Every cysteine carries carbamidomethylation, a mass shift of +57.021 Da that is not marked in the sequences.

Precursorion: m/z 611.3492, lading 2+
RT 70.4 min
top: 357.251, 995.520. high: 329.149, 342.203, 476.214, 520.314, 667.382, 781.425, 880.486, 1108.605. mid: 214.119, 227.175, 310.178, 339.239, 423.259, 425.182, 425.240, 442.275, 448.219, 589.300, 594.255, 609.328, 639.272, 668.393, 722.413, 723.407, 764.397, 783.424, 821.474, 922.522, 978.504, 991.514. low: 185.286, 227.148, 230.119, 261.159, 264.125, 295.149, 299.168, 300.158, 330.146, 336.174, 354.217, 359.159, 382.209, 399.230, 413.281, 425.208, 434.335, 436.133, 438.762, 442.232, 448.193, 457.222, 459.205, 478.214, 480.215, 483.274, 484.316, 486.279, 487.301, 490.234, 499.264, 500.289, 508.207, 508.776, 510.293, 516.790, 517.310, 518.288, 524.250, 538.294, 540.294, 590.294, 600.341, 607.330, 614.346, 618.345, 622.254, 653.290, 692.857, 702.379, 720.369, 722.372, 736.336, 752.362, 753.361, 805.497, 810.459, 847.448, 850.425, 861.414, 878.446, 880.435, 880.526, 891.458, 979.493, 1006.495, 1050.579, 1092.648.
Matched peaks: 214.119 = internal-VN; 227.175 = b2+; 329.149 = internal-DVN; 339.239 = y3-H2O+; 342.203 = b3+; 357.251 = y3+; 423.259 = b4-H2O+; 425.182 = internal-NFY; 442.232 = internal-IDVN; 476.214 = internal-DVNF; 520.314 = y4+; 524.250 = internal-VNFY; 667.382 = y5+; 702.379 = b6+; 764.397 = y6-NH3+; 781.425 = y6+; 880.486 = y7+; 995.520 = y8+; 1108.605 = y9+
Top candidate: IIDVNFYPLK (99%)
PTMs: none | Monoisotopic mass: 1220.6805 Da | Bonds covered: 7 of 9 | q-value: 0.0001

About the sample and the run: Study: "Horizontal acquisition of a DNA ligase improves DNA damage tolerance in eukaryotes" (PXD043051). Derived from Adineta vaga. The sample: material: whole animal soluble protein extract. Digestion was done with trypsin. Run on timsTOF Pro.